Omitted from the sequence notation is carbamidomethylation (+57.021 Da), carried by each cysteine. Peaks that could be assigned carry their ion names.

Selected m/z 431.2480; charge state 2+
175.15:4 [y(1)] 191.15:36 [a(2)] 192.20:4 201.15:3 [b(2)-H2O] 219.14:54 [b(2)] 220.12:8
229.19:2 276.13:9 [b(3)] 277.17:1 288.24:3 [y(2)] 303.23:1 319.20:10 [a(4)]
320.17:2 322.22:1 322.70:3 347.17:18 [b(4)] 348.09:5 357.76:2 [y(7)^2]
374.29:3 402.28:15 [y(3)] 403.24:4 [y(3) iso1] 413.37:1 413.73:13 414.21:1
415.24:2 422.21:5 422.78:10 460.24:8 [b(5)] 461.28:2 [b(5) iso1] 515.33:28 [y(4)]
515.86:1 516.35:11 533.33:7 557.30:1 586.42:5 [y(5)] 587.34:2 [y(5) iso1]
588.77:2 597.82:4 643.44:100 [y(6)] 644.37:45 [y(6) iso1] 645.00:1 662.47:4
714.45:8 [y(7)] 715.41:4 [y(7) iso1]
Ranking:
- FAGALNLR, 99%
Formula: C39H64N12O10 | Calculated mass: 860.4868 Da | Precursor error: -6.2 ppm | Share of listed intensity explained: 79% | Cleavages seen: 7 of 7 | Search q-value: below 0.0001 | Precursor neutral mass: 860.481 Da | Order taken from the database: none

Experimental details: The material is from Prymnesium parvum. The digesting enzyme was trypsin. These are CID spectra acquired on Orbitrap Fusion. Fragment m/z values are accurate only to about 0.5.